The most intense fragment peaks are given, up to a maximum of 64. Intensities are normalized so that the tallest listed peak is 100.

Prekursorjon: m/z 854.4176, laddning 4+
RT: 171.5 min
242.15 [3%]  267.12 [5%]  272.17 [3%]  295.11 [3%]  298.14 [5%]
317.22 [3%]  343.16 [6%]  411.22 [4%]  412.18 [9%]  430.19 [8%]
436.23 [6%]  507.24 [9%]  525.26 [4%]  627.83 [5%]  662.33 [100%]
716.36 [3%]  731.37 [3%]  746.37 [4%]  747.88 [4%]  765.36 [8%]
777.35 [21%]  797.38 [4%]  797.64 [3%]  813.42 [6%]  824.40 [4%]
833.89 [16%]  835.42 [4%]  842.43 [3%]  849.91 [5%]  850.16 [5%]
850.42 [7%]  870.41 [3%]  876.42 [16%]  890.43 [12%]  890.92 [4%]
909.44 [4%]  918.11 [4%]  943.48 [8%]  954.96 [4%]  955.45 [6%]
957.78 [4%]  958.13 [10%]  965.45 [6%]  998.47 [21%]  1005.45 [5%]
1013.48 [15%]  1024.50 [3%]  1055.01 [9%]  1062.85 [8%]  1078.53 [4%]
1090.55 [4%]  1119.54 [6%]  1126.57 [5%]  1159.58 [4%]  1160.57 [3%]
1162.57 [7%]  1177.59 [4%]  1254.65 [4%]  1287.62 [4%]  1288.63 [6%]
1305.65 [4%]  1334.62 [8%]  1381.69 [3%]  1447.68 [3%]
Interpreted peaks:
436.23 → y3
662.33 → y5
777.35 → y6
876.42 → y7
1013.48 → y8
507.24 → y8^2
1126.57 → y9
1254.65 → y10
627.83 → y10^2
765.36 → y12^2
833.89 → y13^2
890.43 → y14^2
954.96 → y15^2
998.47 → y16^2
1055.01 → y17^2
746.37 → y18^3
1162.57 → y19^2
824.40 → y20^3
958.13 → y23^3
797.64 → y26^4
343.16 → b3
430.19 → b4
943.48 → b16^2
1334.62 → y22-H2O^2
412.18 → b4-H2O
525.26 → b5-H2O
1160.57 → b10-H2O
1288.63 → b11-H2O
849.91 → p-H2O^4
850.16 → p-NH3^4
242.15 → int QL
850.42 → p-NH3^4 M+1
Likeliest peptide: NLDSIK(+58.01)NTFSQLSELHC(+57.02)DKLHVDPENFR (confidence 70%)

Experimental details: The sample was sourced from Taeniopygia guttata. Recorded for this sample: run type: fraction series; extract: RIPA buffer protein extract, SDS-PAGE in-gel tryptic digest. For digestion, trypsin was used. Instrument: Q Exactive; fragmentation: HCD.